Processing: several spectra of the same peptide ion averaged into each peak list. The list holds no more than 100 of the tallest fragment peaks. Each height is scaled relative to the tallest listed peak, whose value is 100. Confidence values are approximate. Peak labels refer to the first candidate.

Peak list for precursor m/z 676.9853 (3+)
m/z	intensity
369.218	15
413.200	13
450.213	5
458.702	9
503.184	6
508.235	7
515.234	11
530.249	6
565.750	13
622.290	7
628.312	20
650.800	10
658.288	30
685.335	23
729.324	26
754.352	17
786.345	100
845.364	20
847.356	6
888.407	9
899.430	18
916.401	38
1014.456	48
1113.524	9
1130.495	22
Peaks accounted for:
369.218  y3
658.288  y5
729.324  y6
786.345  y7
899.430  y8
450.213  y8++
1014.456  y9
1113.524  y10
515.234  b4
628.312  b5
685.335  b6
845.364  b7
916.401  b8
458.702  b8++
508.235  b9++
1130.495  b10
565.750  b10++
622.290  b11++
650.800  b12++
888.407  a8
First choice: RC(cam)PTLGC(cam)AVDLGAEC(cam)PPR [99%]
Elemental formula: C82H137N27O27S3; Theoretical neutral mass: 2027.9339 Da; Bond coverage: 11 of 17; Order taken from the database: R1-T4, E14-C15, P16-R18

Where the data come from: The biological material was derived from Zea mays. MS/MS fragmentation: CID.